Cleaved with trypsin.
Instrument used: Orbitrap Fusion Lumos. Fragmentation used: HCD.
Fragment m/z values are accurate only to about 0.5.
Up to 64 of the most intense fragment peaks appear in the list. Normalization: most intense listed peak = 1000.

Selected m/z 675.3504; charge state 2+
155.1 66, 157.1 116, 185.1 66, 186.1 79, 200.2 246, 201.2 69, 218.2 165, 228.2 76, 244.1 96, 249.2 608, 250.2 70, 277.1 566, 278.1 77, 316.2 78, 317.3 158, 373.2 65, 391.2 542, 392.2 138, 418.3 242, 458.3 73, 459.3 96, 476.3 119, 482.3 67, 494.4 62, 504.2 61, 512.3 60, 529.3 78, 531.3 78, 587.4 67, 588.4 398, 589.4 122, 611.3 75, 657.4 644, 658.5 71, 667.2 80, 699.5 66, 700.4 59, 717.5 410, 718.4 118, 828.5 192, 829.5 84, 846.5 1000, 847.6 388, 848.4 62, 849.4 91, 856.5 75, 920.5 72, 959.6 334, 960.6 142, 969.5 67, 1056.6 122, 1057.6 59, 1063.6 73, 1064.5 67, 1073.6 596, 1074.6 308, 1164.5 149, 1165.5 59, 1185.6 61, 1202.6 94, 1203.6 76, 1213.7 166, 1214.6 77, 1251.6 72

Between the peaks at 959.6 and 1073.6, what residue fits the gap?
Gap: 114.0 | Match: asparagine (N) | Residue mass: 114.0

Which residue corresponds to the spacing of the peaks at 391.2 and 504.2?
The spacing of 113.0 matches leucine or isoleucine (L/I), whose residue mass is 113.1.

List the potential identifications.
FENIEEGLTVAK, probability 0.99

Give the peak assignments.
200.2 [y2-18]; 218.2 [y2]; 249.2 [a2]; 277.1 [b2]; 317.3 [y3]; 373.2 [b3-18]; 391.2 [b3]; 392.2 [b3+i]; 418.3 [y4]; 476.3 [a4]; 504.2 [b4]; 531.3 [y5]; 588.4 [y6]; 589.4 [y6+i]; 699.5 [y7-18]; 717.5 [y7]; 718.4 [y7+i]; 828.5 [y8-18]; 846.5 [y8]; 847.6 [y8+i]; 959.6 [y9]; 960.6 [y9+i]; 1056.6 [y10-17]; 1057.6 [y10-17+i]; 1073.6 [y10]; 1074.6 [y10+i]; 1202.6 [y11]; 1203.6 [b11]